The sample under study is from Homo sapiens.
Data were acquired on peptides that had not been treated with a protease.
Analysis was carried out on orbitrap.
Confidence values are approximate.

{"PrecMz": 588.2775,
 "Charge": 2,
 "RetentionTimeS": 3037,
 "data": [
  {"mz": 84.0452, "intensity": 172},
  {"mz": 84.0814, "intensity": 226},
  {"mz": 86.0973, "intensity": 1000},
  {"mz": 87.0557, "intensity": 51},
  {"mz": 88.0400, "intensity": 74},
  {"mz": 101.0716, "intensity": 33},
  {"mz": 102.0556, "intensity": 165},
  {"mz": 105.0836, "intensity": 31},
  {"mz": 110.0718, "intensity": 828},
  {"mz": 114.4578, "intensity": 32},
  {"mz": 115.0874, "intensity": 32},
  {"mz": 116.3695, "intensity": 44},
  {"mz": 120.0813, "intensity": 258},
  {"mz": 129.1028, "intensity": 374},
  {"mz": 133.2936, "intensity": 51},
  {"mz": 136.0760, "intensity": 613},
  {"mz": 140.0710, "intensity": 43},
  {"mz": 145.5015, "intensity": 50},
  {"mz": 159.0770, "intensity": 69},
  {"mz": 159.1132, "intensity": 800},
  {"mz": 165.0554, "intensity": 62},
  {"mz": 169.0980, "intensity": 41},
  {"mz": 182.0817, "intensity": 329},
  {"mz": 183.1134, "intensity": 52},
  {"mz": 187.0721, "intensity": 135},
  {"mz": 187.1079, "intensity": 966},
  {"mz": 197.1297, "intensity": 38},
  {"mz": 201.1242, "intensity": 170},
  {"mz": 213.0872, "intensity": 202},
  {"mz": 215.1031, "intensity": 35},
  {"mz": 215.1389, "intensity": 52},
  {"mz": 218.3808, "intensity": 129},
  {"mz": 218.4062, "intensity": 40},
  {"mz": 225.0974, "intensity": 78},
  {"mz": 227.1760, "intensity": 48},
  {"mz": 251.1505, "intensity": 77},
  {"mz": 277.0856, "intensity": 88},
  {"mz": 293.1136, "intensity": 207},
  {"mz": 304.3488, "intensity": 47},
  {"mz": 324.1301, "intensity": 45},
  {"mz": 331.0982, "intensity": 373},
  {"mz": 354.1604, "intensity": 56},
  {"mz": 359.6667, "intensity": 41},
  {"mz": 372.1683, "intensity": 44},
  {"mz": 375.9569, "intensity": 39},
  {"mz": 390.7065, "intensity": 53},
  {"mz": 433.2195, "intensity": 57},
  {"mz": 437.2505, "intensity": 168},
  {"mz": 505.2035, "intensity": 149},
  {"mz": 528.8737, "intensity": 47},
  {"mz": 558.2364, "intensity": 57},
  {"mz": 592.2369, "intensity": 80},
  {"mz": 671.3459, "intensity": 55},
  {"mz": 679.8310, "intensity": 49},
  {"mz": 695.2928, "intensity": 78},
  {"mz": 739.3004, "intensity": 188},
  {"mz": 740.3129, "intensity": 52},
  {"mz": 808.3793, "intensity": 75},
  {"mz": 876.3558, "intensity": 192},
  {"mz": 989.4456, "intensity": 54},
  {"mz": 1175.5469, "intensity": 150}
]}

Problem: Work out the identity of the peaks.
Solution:
  182.08 y1
  505.20 y4
  592.24 y5
  739.30 y6
  876.36 y7
  989.45 y8
  187.11 b2
  437.25 b4
  671.35 b6
  433.22 b8++
  293.11 y2-H2O
  169.10 b2-H2O
  159.11 a2
  1175.55 prec
  159.08 internal GE-CO
  187.07 internal GE
  225.10 internal SH
  251.15 internal IH
  324.13 internal HGE
  372.17 internal HFS
  84.05 imm(E-H2O)
  86.10 imm(L/I)
  102.06 imm(E)
  110.07 imm(H)
  120.08 imm(F)
  136.08 imm(Y)

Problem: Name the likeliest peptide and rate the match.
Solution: SVIHFSHGEY, probability 99%

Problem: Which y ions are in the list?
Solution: y1, y4, y5, y6, y7 and y8.

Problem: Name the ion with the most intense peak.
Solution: Ion imm(L/I) is the peak at m/z 86.0973: the immonium ion of leucine or isoleucine.

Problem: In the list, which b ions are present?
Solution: b2, b4, b6 and b8.

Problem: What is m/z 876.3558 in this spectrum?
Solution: The ion at m/z 876.3558 is y7, corresponding to the last 7 residues (HFSHGEY), charge 1+.